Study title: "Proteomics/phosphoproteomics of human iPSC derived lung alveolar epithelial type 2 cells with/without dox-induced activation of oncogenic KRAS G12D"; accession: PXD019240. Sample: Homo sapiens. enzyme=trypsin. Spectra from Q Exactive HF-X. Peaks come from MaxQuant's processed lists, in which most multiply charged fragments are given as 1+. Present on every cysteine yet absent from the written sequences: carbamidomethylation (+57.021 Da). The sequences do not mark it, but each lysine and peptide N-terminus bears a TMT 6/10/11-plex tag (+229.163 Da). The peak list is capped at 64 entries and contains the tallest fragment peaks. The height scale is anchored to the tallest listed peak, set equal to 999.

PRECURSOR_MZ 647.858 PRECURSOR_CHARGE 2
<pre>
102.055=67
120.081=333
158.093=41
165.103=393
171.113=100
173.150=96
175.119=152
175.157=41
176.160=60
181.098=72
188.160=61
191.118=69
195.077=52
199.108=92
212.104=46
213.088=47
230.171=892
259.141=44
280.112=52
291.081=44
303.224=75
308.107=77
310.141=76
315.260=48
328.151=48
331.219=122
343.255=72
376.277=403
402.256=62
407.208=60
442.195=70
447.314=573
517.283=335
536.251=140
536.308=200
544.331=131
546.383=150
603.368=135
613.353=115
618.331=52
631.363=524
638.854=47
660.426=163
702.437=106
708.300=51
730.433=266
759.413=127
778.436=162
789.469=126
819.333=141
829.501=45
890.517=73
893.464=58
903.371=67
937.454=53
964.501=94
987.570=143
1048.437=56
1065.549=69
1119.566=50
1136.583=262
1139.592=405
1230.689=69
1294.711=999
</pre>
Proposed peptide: TADEICK
How sure: 95%
Modifications: only the fixed ones; Elemental formula: C49[13C]8H97N11[15N]2O18S; Theoretical neutral mass: 1293.7004 Da; Intensity explained: 37%; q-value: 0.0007; Source protein: Formin-like protein 2 (FMNL2, Q96PY5); Taxon: Homo sapiens; Observed mass: 1293.701 Da
Interpreted peaks:
| m/z | ion |
|---|---|
| 102.055 | imm E |
| 230.171 | intact tag |
| 303.224 | a1 |
| 331.219 | b1 |
| 376.277 | y1 |
| 402.256 | b2 |
| 517.283 | b3 |
| 536.308 | y2 |
| 638.854 | parent-H2O++ |
| 759.413 | b5 |
| 778.436 | y4 |
| 893.464 | y5 |
| 964.501 | y6 |
| 1294.711 | parent |